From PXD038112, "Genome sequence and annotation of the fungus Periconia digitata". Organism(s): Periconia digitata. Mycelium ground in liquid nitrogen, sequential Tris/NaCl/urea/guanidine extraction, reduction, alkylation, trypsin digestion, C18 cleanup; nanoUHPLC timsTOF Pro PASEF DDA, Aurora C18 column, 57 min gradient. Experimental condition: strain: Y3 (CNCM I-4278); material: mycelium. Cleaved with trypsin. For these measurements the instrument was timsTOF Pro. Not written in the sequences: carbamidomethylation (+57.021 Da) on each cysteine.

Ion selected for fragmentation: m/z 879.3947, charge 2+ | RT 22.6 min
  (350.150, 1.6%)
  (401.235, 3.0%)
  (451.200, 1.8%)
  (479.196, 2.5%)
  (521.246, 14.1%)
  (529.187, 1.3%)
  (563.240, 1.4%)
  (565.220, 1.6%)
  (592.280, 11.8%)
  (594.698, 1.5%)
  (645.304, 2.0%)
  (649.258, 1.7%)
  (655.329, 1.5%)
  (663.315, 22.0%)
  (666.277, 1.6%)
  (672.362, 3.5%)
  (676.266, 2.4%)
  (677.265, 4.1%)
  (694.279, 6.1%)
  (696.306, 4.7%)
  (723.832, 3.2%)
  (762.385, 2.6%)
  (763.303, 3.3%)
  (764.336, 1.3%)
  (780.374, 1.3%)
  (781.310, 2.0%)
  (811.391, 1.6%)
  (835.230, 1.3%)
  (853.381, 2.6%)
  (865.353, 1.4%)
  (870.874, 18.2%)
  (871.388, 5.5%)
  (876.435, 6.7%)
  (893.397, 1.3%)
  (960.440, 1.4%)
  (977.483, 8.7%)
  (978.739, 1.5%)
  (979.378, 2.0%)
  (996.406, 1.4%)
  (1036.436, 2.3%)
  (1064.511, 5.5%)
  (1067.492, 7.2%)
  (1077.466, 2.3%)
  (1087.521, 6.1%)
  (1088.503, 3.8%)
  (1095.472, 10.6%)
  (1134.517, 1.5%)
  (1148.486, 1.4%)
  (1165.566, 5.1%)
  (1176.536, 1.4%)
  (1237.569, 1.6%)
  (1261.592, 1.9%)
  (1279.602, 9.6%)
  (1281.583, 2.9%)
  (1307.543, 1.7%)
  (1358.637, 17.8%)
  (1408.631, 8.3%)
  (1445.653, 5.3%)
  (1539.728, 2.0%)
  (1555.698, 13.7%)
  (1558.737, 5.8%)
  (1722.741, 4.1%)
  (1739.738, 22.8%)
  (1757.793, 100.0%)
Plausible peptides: {"MAFENTSTNVAASQMR": "firm"}
Modifications: none
Molecular formula: C71H116N22O26S2
Bonds covered: 11 of 15
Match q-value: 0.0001
Species: Periconia digitata
Stretches of unproven order: M1-A2, S13-R16
Peaks accounted for: precursor 1757.793; y6 663.315; precursor-NH3++ 870.874; y4 521.246; y14 1555.698; y5 592.280; b10 1095.472; y12 1279.602; y9 977.483; y13 1408.631; y8 876.435; b6 694.279; y10 1064.511; y11 1165.566; y13-NH3++ 696.306; b6-NH3 677.265; b7-H2O 763.303; y7 762.385; b4 479.196; b6-H2O 676.266; b10-H2O 1077.466; y6-H2O 645.304; b9-NH3 979.378; b7 781.310; y12-H2O 1261.592; a4 451.200; b13-NH3 1307.543; b12 1237.569; b3 350.150; b8-NH3 865.353; b9 996.406; y9-NH3 960.440; b11-H2O 1148.486